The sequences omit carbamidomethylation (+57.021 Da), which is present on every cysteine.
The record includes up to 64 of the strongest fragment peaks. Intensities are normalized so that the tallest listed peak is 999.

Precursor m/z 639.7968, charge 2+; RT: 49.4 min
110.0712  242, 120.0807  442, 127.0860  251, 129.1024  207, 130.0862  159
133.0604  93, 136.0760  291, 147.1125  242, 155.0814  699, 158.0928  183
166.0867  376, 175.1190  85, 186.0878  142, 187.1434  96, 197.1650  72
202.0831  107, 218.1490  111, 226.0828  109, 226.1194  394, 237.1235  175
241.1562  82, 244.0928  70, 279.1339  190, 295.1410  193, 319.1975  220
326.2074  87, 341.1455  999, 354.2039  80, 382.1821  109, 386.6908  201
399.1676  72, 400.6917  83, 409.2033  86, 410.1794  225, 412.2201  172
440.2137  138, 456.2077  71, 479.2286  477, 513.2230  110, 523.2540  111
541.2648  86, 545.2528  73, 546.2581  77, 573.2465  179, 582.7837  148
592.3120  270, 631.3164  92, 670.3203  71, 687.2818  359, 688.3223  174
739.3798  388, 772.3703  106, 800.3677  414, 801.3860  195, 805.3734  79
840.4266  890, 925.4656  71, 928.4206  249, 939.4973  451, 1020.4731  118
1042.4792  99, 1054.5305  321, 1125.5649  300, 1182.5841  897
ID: SNAHYNLQNAF (0.99)
Formula: C56H79N17O18; Mass error: +0.1 ppm; Intensity explained: 30%; Cleavages seen: 8 of 10; Protein: Spectrin beta chain, non-erythrocytic 1 (SPTBN1, Q01082); Neutral mass: 1277.579 Da; Residues the ladder does not order: S1-N2, A3-H4
Interpreted peaks: 479.23 = y4; 120.08 = imm(F); 800.37 = b7; 166.09 = y1; 687.28 = b6; 136.08 = imm(Y); 592.31 = y5; 928.42 = b8; 110.07 = imm(H); 410.18 = b4; 573.25 = b5; 237.12 = y2; 513.22 = b9-NH3 2+; 382.18 = a4; 202.08 = b2; 1042.48 = b9; 400.69 = b7 2+; 545.25 = a5; 456.21 = b8-NH3 2+

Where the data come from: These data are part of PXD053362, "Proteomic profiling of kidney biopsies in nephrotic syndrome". Sampled organism(s): Homo sapiens. Recorded for this sample: material: laser-microdissected kidney biopsy tissue (FFPE); clinical group: idiopathic nephrotic syndrome. Digestion: trypsin. MS/MS on Orbitrap Exploris 480, fragmentation by HCD.